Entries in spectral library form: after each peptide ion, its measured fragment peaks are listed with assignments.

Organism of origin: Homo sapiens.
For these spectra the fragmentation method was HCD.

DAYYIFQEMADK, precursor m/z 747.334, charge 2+
1307.60[3] y10; 1144.53[19] y9; 981.47[26] y8; 868.39[36] y7
722.30[3]; 721.32[7] y6; 704.30[5] y6-NH3; 658.32[5]
598.27[2]; 593.26[9] y5; 575.24[2] y5-H2O; 536.21[2] int. FQEM
518.26[2] int. IFQE; 513.20[8] b4; 503.19[2]; 485.20[3]
464.22[11] y4; 458.26[3]; 405.18[6] int. FQE; 350.13[38] b3
333.18[6] y3; 327.13[9] int. YY; 305.11[7]; 299.14[11] int. YY-CO
277.16[2] int. YI; 276.13[5] int. FQ; 262.14[6] y2; 258.11[2] int. QE
249.16[6] int. YI-CO; 207.08[2]; 201.12[4]; 187.07[12] b2
173.13[11]; 159.09[3]; 159.08[8] a2; 147.11[5] y1
136.08[100] imm(Y); 129.10[3] y1-H2O; 120.08[5] imm(F); 110.07[2]
Match confidence: 0.99

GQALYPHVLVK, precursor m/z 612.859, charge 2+
1039.63[23] y9; 968.60[19] y8; 855.51[42] y7; 692.45[70] y6
604.84[10]; 604.35[17] parent-NH3^2; 603.84[13]; 595.40[13]
569.35[12]; 546.34[18] int. PHVLV; 499.24[14]; 447.27[17] int. PHVL
357.07[83]; 355.07[43]; 351.18[13]; 334.19[13] int. PHV
325.19[11]; 301.06[12]; 299.06[15]; 285.01[11]
257.12[82] b3; 241.09[14]; 239.09[21]; 235.12[22] int. PH
197.13[11]; 186.09[100] b2; 175.12[15]; 169.06[32] b2-NH3
167.09[12]; 157.13[12]; 147.11[50] y1; 143.12[10]
136.08[38] imm(Y); 130.09[22] y1-NH3; 129.10[80] y1-H2O; 129.07[14]
120.08[27]; 110.07[36] imm(H); 101.07[16] imm(Q); 86.10[82] imm(L/I)
Match confidence: 0.99